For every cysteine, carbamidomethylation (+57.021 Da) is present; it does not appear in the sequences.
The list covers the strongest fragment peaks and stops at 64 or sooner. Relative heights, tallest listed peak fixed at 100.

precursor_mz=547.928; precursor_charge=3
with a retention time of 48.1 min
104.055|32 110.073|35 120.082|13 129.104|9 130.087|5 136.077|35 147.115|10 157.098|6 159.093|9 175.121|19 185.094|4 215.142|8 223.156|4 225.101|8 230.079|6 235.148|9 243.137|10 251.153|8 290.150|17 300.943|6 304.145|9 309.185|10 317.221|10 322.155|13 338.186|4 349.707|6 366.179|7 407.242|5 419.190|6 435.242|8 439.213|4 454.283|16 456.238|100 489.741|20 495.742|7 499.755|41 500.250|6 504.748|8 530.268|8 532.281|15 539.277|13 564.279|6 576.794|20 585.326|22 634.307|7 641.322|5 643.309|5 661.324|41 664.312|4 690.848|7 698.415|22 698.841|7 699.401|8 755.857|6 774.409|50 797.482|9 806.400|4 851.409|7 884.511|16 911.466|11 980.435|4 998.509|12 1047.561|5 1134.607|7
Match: MNN[Deamidated]M[Oxidation]SYSVLMHGLK - more likely than not or MN[Deamidated]NM[Oxidation]SYSVLMHGLK - less likely
Fragment annotation (best match):
147.12 y1
317.22 y3
454.28 y4
585.33 y5
698.42 y6
349.71 y6++
797.48 y7
884.51 y8
1047.56 y9
1134.61 y10
641.32 y11++
698.84 y12++
755.86 y13++
129.10 y1-H2O
130.09 y1-NH3
439.21 internal LMHG
104.06 Imm-M
110.07 Imm-H
136.08 Imm-Y

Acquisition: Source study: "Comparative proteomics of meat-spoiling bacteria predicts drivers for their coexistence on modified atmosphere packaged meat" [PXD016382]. Sample conditions: material: bacterial cells; medium: meat simulation medium; time: exponential growth phase. The enzyme used for digestion was trypsin. Mass spectrometer: Q Exactive HF-X. Fragmentation method: HCD.